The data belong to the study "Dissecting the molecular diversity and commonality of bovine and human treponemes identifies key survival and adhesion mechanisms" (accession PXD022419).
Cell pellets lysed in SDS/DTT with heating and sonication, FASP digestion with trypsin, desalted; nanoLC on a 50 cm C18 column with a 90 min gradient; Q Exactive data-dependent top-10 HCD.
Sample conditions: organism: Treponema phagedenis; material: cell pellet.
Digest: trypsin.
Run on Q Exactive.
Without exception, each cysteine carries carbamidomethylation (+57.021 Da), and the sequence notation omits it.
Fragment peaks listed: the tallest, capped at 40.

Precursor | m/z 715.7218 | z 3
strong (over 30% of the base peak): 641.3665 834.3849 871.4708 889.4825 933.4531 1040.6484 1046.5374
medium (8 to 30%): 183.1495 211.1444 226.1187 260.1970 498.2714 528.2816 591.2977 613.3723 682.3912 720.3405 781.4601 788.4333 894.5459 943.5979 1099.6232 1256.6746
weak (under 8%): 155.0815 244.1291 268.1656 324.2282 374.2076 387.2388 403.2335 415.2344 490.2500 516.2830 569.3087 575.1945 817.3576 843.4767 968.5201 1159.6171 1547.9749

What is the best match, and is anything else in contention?
1. PIYPGIFTPILVNETDDIK (confidence 99%)

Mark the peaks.
* 155.0815 = int. PG
* 183.1495 = a(2)
* 211.1444 = b(2)
* 260.1970 = y(2)
* 268.1656 = int. PGI
* 324.2282 = int. PIL
* 374.2076 = b(3)
* 415.2344 = int. PGIF
* 490.2500 = y(4)
* 516.2830 = int. PGIFT
* 528.2816 = b(5)
* 591.2977 = y(5)
* 613.3723 = a(6)
* 641.3665 = b(6)
* 720.3405 = y(6)
* 788.4333 = b(7)
* 817.3576 = y(7)-NH3
* 834.3849 = y(7)
* 871.4708 = b(8)-H2O
* 889.4825 = b(8)
* 933.4531 = y(8)
* 968.5201 = b(9)-H2O
* 1046.5374 = y(9)
* 1099.6232 = b(10)
* 1159.6171 = y(10)
* 1256.6746 = y(11)

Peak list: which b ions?
b2, b3, b5, b6, b7, b8 and b10.

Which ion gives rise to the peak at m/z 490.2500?
The ion y(4) accounts for m/z 490.2500: the last 4 residues (DDIK), charge 1+.